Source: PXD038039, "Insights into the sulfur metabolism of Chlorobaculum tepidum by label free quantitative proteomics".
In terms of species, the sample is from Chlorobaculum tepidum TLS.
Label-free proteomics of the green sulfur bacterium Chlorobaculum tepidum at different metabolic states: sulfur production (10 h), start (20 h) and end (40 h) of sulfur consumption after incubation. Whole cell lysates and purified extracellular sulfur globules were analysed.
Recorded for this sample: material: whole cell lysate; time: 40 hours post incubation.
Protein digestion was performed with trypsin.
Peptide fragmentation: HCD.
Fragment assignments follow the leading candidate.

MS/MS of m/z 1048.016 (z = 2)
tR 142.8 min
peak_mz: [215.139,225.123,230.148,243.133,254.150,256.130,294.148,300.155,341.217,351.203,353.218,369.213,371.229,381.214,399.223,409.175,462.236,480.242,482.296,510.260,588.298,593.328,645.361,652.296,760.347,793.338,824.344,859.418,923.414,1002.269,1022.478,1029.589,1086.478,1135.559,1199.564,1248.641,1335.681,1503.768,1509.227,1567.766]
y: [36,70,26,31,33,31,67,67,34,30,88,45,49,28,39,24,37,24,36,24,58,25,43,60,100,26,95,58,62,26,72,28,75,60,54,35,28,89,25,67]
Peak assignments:
y2 294.148
y3 409.175
y6 652.296
y8 824.344
y9 923.414
y10 1086.478
y11 1199.564
y15 1567.766
b2 243.133
b3 300.155
b4 399.223
y2-CH4SO 230.148
y6-CH4SO 588.298
y8-CH4SO 760.347
y9-CH4SO 859.418
y10-CH4SO 1022.478
y11-CH4SO 1135.559
y12-CH4SO 1248.641
y13-CH4SO 1335.681
y15-CH4SO 1503.768
b2-H2O 225.123
b4-H2O 381.214
b5-H2O 510.260
a2 215.139
a4 371.229
int PAS 256.130
int PASI 369.213
int PASIL 482.296
int PASILY 645.361
Ranked matches:
1. ELGVEPASILYVGDSGVDM[Oxidation]K 99%
Modified residues: oxidation on M19; Theoretical neutral mass: 2094.0191 Da; Matched intensity: 80%; Backbone bonds with an ion: 11 of 19; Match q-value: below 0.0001; Protein: phosphoglycolate phosphatase (gph, Q8KE05); Species: Chlorobaculum tepidum